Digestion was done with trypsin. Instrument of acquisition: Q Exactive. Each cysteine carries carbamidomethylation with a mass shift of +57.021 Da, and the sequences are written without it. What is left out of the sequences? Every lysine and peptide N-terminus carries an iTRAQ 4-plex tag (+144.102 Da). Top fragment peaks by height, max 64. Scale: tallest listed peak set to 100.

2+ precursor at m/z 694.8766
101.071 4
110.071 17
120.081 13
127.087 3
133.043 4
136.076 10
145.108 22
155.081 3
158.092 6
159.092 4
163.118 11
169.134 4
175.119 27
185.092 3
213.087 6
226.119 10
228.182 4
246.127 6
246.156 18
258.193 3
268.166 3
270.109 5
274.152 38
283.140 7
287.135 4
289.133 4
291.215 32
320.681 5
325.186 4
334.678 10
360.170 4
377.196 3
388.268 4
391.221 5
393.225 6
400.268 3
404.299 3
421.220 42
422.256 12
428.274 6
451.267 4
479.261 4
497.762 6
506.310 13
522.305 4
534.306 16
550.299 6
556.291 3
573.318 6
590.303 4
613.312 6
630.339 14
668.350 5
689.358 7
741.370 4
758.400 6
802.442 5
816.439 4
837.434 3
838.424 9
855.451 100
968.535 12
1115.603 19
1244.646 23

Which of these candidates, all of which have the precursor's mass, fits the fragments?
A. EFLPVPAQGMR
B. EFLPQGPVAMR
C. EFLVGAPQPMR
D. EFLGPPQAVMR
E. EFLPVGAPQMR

B, namely EFLPQGPVAMR.

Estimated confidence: 99%
Identified fragments: 101.071 [imm(Q)], 120.081 [imm(F)], 127.087 [int(GP-CO)], 145.108 [cleaved tag], 155.081 [int(GP)], 158.092 [y1-NH3], 175.119 [y1], 226.119 [int(PQ)], 246.156 [a1], 268.166 [int(PVA)], 274.152 [b1], 283.140 [int(PQG)], 289.133 [y2-NH3], 325.186 [int(GPVA)], 360.170 [y3-NH3], 377.196 [y3], 393.225 [a2], 421.220 [b2], 479.261 [int(PQGPV)], 506.310 [a3], 534.306 [b3], 550.299 [int(PQGPVA)], 556.291 [y5-NH3], 573.318 [y5], 613.312 [y6-NH3], 630.339 [y6], 741.370 [y7-NH3], 758.400 [y7], 816.439 [b6], 838.424 [y8-NH3], 855.451 [y8], 968.535 [y9], 1115.603 [y10]